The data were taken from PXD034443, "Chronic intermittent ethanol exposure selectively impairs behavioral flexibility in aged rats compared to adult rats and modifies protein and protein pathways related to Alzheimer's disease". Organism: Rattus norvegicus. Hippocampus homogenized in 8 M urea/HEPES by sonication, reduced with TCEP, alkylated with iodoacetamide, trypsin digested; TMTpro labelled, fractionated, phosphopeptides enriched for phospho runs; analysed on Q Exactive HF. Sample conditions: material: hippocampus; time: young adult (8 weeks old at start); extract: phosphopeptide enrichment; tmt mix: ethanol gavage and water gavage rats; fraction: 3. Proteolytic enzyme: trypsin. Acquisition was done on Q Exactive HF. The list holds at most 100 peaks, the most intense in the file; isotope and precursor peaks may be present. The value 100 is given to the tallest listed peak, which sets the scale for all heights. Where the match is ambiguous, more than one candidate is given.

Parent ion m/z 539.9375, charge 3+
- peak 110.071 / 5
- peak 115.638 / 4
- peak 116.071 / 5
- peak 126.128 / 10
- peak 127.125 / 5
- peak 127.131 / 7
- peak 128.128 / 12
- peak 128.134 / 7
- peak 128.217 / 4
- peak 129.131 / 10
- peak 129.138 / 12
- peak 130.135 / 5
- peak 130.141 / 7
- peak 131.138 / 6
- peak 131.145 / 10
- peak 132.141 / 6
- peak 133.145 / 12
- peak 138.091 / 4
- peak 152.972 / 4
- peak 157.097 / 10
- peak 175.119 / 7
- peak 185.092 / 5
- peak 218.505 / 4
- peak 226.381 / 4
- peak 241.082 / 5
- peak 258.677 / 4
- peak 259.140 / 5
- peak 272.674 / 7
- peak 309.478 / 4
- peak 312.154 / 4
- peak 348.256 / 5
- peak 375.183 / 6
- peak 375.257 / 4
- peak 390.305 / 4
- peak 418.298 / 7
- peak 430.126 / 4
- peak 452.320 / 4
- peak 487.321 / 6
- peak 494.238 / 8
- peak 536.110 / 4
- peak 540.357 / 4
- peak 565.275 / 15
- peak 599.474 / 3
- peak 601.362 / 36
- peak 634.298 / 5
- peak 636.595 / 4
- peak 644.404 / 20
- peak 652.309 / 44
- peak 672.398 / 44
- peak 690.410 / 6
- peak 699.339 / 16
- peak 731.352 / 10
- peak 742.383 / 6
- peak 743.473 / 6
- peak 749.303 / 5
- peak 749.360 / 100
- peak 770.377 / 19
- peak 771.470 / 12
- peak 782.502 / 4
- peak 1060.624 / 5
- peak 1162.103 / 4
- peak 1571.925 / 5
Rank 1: [+304.2071]-LS[+79.9663]GGAVPSASMTR
P(correct): 0.99
Modified residues: a TMTpro tag on the N-terminus and phosphorylation on S2
Monoisotopic mass: 1616.7918 Da
Error: -0.7 ppm
Matched intensity: 77%
Cleavages seen: 8 of 12
Protein's organism: Rattus norvegicus
Observed mass: 1616.791 Da
Order taken from the database: S2-G4, S10-T12
What each peak is: y(1) 175.119 | y(4) 494.238 | y(5) 565.275 | y(6) 652.309 | y(7) 749.360 | y(7)^2+ 375.183 | b(1) 418.298 | b(4) 699.339 | b(5) 770.377 | y(2)-NH3 259.140 | y(6)-H2O 634.298 | y(7)-H2O 731.352 | b(2)-H3PO4 487.321 | b(4)-H3PO4 601.362 | b(5)-H3PO4 672.398 | b(6)-H3PO4 771.470 | a(1) 390.305 | a(5) 742.383 | internal PS-CO 157.097 | internal PS 185.092 | reporter 126.128 | reporter 127.125 | reporter 127.131 | reporter 128.128 | reporter 128.134 | reporter 129.131 | reporter 129.138 | reporter 130.135 | reporter 130.141 | reporter 131.138 | reporter 131.145 | reporter 132.141 | reporter 133.145